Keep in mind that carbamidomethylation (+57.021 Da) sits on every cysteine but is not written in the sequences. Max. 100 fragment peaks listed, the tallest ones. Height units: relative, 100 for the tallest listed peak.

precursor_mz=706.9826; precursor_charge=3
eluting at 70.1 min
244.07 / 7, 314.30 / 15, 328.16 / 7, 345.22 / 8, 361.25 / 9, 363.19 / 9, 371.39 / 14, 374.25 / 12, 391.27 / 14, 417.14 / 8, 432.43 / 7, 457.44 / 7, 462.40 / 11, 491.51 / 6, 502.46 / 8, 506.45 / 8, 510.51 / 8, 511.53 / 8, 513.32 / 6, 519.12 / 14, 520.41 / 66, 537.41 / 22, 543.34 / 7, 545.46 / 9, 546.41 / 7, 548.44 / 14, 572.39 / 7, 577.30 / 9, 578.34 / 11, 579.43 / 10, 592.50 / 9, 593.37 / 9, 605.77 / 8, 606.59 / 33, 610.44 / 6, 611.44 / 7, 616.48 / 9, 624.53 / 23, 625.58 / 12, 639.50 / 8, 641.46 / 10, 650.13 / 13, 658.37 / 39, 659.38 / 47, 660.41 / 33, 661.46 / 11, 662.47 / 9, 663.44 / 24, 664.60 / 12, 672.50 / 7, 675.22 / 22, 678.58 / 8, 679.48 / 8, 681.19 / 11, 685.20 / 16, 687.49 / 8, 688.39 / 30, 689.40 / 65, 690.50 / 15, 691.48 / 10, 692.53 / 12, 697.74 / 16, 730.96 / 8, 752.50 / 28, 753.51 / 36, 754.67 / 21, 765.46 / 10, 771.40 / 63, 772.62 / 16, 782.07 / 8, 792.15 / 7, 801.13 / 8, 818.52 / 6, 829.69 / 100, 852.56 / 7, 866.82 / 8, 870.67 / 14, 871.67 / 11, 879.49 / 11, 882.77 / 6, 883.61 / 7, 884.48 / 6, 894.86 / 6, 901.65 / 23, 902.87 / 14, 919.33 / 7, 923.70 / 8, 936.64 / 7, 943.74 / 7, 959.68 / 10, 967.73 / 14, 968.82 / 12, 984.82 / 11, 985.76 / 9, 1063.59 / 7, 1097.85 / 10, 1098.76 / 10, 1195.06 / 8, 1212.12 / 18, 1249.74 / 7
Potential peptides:
  DSCVGADDRSWVFSYAQR	99%
Monoisotopic mass: 2117.9225 Da | Share of listed intensity explained: 23% | Cleavages seen: 10 of 17 | Protein: SPRY domain-containing protein 4 (Spryd4, Q91WK1) | Taxon: Mus musculus | Order not shown by the fragments: D1-C3, D7-S10, A16-R18
Labelled peaks: 374.25 y(3)+, 537.41 y(4)+, 624.53 y(5)+, 771.40 y(6)+, 765.46 y(12)++, 801.13 y(13)++, 829.69 y(14)++, 363.19 b(3)+, 462.40 b(4)+, 519.12 b(5)+, 1063.59 b(10)+, 1249.74 b(11)+, 675.22 b(12)++, 852.56 y(7)-H2O+, 345.22 b(3)-H2O+, 616.48 b(11)-H2O++, 870.67 y(7)+ or y(15)-NH3++

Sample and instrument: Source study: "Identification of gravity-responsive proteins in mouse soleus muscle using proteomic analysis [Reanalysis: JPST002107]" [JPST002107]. Taxon: Mus musculus. Experimental condition: strain: C57BL/6J; material: soleus muscle; treatment: spaceflight. Protein cleavage by trypsin. Mass spectrometer used: LTQ Orbitrap Elite. Expect fragment mass errors of up to 0.5 m/z.